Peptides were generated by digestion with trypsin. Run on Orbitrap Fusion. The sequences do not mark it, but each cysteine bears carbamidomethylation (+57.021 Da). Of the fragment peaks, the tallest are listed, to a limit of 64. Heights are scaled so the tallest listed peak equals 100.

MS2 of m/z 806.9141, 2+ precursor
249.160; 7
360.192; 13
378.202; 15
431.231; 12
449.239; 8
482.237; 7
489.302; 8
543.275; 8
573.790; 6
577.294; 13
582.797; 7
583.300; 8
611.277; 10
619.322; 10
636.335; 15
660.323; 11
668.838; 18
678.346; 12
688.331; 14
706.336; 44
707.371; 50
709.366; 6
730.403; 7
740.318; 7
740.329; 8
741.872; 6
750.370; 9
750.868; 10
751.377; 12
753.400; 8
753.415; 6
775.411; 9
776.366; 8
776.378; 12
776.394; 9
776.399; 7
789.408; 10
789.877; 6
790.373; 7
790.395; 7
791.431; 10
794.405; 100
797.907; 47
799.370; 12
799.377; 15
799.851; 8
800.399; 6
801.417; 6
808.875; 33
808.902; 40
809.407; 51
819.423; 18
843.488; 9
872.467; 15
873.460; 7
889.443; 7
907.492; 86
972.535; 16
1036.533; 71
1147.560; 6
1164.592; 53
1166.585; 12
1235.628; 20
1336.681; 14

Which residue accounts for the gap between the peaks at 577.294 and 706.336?
Gap: 129.042 | Match: glutamate (E) | Residue mass: 129.043

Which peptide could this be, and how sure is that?
LYTAQELSAM(ox)TLQK (0.99)

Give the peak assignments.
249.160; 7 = a2
360.192; 13 = b3-H2O
378.202; 15 = b3
431.231; 12 = b4-H2O
449.239; 8 = b4
482.237; 7 = unassigned
489.302; 8 = y4
543.275; 8 = unassigned
573.790; 6 = y10-H2O^2+
577.294; 13 = b5
582.797; 7 = y10^2+
583.300; 8 = y10^2+ M+1
611.277; 10 = unassigned
619.322; 10 = unassigned
636.335; 15 = y5
660.323; 11 = y12-NH3^2+
668.838; 18 = y12^2+
678.346; 12 = a6
688.331; 14 = b6-H2O
706.336; 44 = b6
707.371; 50 = y6
709.366; 6 = unassigned
730.403; 7 = y7-CH4SO
740.318; 7 = unassigned
740.329; 8 = unassigned
741.872; 6 = unassigned
750.370; 9 = y13^2+
750.868; 10 = y13^2+ M+1
751.377; 12 = unassigned
753.400; 8 = unassigned
753.415; 6 = unassigned
775.411; 9 = unassigned
776.366; 8 = unassigned
776.378; 12 = unassigned
776.394; 9 = unassigned
776.399; 7 = y7-H2O
789.408; 10 = unassigned
789.877; 6 = unassigned
790.373; 7 = unassigned
790.395; 7 = unassigned
791.431; 10 = a7
794.405; 100 = y7
797.907; 47 = precursor-H2O^2+
799.370; 12 = unassigned
799.377; 15 = unassigned
799.851; 8 = unassigned
800.399; 6 = unassigned
801.417; 6 = b7-H2O
808.875; 33 = unassigned
808.902; 40 = unassigned
809.407; 51 = unassigned
819.423; 18 = b7
843.488; 9 = y8-CH4SO
872.467; 15 = unassigned
873.460; 7 = unassigned
889.443; 7 = unassigned
907.492; 86 = y8
972.535; 16 = y9-CH4SO
1036.533; 71 = y9
1147.560; 6 = y10-NH3
1164.592; 53 = y10
1166.585; 12 = unassigned
1235.628; 20 = y11
1336.681; 14 = y12

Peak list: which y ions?
y4, y5, y6, y7, y8, y9, y10, y11, y12 and y13.